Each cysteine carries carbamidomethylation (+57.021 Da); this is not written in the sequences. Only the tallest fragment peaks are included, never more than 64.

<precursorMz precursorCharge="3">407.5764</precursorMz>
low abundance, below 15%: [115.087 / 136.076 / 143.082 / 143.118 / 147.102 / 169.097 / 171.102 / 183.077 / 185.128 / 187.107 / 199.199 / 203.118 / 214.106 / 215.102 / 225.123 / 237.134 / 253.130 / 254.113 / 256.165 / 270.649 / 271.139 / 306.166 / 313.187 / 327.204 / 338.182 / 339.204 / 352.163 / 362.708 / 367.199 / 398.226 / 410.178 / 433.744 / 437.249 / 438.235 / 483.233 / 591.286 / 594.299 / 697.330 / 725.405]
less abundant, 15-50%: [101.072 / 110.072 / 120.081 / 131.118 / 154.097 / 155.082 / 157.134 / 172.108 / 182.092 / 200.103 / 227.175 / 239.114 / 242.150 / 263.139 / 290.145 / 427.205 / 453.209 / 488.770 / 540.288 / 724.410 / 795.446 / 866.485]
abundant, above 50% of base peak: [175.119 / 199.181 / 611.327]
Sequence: ILQAALALHDR (99%)
Chemical formula: C54H93N17O15; Calculated monoisotopic mass: 1219.7037 Da; Error: +3.0 ppm; Matched intensity: 67%; Bonds covered: 9 of 10; Observed mass: 1219.707 Da; Order taken from the database: none
Identified fragments: Imm-Q (101.072), Imm-H (110.072), int. AA-CO (115.087), int. AA (143.082), int. AL-CO (157.134), int. QA-CO (172.108), y1 (175.119), int. AL (185.128), a2 (199.181), int. QA (200.103), y3++ (214.106), b2 (227.175), int. LQ (242.150), int. AAL (256.165), y4++ (270.649), int. QAA (271.139), y2 (290.145), y5++ (306.166), int. LQA (313.187), int. AALA (327.204), y6++ (362.708), y7++ (398.226), y3-NH3 (410.178), y3 (427.205), y8++ (433.744), y9-H2O++ (488.770), y4 (540.288), y5-NH3 (594.299), y5 (611.327), y6 (724.410), y7 (795.446), y8 (866.485)

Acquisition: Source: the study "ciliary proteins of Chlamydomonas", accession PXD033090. The sample comes from Chlamydomonas reinhardtii. The sample: strain: 21gr (CC-1690, mt+); genotype: wild type; material: cilia. Digestion enzyme: trypsin. The peptide ions were fragmented by HCD; the mass spectrometer was Q Exactive HF.